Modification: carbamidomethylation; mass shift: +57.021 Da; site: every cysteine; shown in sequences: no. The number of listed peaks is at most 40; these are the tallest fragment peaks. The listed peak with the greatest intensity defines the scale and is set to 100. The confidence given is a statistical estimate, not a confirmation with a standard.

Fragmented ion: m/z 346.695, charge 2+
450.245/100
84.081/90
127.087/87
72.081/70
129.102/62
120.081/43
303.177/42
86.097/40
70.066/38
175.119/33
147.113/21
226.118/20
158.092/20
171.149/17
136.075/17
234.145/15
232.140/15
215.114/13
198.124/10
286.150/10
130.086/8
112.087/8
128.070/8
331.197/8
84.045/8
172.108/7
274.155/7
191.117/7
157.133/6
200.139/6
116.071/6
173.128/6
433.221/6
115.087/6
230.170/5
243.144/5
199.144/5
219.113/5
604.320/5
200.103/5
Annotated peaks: y1 +R (175.119), y3 +GA (303.177), y4 +F (450.245), b3 +KGG (243.144), y1-NH3 (158.092), y3-NH3 (286.150), y4-NH3 (433.221), b3-NH3 (226.118), b5-H2O^2 (215.114), Imm-K-NH3 (84.081), Imm-R-NH3 (112.087), Imm-F (120.081)
Rank 1: KGGFGAR
Match confidence: 0.80
Not ruled out: none close
Observed mass: 691.375 Da

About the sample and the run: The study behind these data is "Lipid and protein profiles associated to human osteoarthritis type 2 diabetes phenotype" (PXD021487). Biological source: Homo sapiens. The sample: material: cartilage tissue; clinical group: osteoarthritis; extract: tryptic peptide digest. The protease here was trypsin. Acquired on Q Exactive with HCD.